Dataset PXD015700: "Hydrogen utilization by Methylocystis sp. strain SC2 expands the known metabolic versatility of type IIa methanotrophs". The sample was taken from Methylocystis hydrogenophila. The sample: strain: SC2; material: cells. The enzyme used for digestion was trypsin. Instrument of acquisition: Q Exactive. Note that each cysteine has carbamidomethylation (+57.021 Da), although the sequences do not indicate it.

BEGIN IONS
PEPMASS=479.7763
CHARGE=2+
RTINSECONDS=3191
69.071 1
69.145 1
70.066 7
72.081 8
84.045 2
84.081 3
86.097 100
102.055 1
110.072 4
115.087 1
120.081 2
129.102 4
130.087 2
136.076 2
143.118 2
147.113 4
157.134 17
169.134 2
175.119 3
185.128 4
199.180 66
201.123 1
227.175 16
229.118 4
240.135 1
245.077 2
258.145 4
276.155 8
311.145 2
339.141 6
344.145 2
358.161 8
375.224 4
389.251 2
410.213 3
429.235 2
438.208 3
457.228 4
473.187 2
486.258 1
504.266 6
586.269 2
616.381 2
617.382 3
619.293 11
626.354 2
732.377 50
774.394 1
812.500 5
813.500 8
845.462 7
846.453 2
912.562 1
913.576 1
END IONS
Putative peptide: LIIDEVEK
ID confidence: 60%
Also possible: LILDEVEK (35%)
The sequence fits with Ile and with Leu.
Measured neutral mass: 957.538 Da
Ion assignments, assuming the first: 72.08 [immonium V], 84.05 [immonium E-18], 84.08 [immonium K-17], 86.10 [immonium L/I], 102.06 [immonium E], 129.10 [y1-18], 130.09 [y1-17], 147.11 [y1], 199.18 [a2], 201.12 [internal ID-28], 227.18 [b2], 229.12 [internal ID], 245.08 [internal DE], 258.15 [y2-18], 276.16 [y2], 344.15 [internal DEV], 358.16 [internal IDE], 375.22 [y3], 457.23 [internal IDEV], 473.19 [internal DEVE], 486.26 [y4-18], 504.27 [y4], 619.29 [y5], 732.38 [y6], 845.46 [y7]